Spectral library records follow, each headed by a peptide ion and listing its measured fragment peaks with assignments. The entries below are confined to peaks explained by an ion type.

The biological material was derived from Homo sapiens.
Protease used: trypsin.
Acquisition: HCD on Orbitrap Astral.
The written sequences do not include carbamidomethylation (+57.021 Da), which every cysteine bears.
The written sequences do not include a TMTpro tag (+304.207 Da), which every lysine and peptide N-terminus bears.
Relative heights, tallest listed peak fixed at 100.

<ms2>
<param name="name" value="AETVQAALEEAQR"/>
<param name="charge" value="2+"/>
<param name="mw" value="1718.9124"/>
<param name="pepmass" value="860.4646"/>
<mz>158.0923 175.1182 286.1489 305.2141 348.2557 374.2159 376.2498 503.2566 505.2927 588.3317 606.3431 705.4133 745.3782 816.4211 887.4544 904.5073 975.5423 1015.5101 1114.5890 1215.6317 1344.6813</mz>
<rel>32 46 21 18 17 65 51 63 36 29 34 36 22 27 33 33 56 47 17 100 30</rel>
<assignment>"y1-17" "y1" "y2-17" "whole tag" "a1" "y3" "b1" "y4" "b2" "b3-18" "b3" "b4" "y6" "y7" "y8" "b6" "b7" "y9" "y10" "y11" "y12"</assignment>
</ms2>
P(correct): 99%